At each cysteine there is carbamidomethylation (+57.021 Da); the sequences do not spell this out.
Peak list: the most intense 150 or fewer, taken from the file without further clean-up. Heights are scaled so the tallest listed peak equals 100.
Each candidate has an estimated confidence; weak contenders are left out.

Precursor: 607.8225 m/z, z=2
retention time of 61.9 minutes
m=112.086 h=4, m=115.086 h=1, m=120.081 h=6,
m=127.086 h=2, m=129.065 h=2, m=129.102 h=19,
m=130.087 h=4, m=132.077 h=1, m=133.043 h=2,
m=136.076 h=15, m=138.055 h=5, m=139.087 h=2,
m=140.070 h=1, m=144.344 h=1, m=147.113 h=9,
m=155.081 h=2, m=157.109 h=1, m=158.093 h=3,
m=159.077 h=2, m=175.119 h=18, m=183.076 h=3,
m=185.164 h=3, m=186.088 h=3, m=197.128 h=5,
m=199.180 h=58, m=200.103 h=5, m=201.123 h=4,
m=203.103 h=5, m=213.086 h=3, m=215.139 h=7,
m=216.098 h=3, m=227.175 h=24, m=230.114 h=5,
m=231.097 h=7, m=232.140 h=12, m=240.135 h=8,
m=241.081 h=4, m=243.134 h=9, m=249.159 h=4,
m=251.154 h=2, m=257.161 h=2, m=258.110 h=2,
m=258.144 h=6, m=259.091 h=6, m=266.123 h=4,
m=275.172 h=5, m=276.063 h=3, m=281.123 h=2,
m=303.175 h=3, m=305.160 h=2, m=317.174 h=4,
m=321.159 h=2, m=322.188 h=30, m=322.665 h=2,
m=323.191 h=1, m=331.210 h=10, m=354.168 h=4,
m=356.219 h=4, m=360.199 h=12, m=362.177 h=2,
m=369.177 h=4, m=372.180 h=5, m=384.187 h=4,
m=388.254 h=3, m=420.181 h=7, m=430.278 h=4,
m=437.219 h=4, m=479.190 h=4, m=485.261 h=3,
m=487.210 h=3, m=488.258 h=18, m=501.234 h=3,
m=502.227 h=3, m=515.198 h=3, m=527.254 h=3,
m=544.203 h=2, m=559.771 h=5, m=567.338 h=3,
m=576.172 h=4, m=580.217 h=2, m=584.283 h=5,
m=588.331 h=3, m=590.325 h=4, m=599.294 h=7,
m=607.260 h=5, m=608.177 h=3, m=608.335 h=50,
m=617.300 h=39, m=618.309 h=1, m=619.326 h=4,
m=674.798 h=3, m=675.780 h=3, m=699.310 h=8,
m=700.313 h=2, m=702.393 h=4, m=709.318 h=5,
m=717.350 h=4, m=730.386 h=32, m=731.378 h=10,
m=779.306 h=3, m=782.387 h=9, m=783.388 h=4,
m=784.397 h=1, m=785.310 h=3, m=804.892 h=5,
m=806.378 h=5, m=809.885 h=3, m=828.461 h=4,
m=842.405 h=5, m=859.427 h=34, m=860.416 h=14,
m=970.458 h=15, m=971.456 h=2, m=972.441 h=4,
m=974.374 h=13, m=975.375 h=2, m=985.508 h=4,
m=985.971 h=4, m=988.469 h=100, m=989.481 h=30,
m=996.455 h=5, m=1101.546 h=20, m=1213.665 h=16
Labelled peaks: y1 +R (175.119); y2 +Q (303.175); y3 +G (360.199); y4 +Q (488.258); y5 +E (617.300); y6 +L (730.386); y7 +E (859.427); y8 +E (988.469); y9 +L (1101.546); b2 +LL (227.175); b3 +E (356.219); b4 +E (485.261); y1-H2O (157.109); y1-NH3 (158.093); y5-H2O (599.294); y7-NH3 (842.405); y8-H2O (970.458); a2 (199.180); internal QG (186.088); internal LE-CO (215.139); internal EQ-CO (230.114); internal EE-CO (231.097); internal EE-H2O (241.081); internal LE (243.134); internal EQ (258.110); internal EE (259.091); imm(R-NH3) (112.086); y8-H2O 13C (971.456); y8 13C (989.481)
Suggested sequence: LLEELEQGQR
Posterior probability: 99%
Could also be: n/a
Mods: none
Molecular formula: C51H87N15O19
Monoisotopic mass: 1213.6303 Da
Error: +0.1 ppm
Share of listed intensity explained: 49%
Bond coverage: 9 of 9
From protein: UBC core domain-containing protein (g.26048, A0A1B6GLR6)
Neutral mass: 1213.630 Da

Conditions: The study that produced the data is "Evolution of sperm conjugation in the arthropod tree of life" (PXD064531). Experimental condition: organism: Cuerna striata; material: spermatostyles (pooled from several males); extract: SDS-PAGE gel slice, in-gel tryptic digest; fraction: gel slice 3. Protein digestion was performed with trypsin. What were the spectra measured on? Orbitrap Fusion Lumos.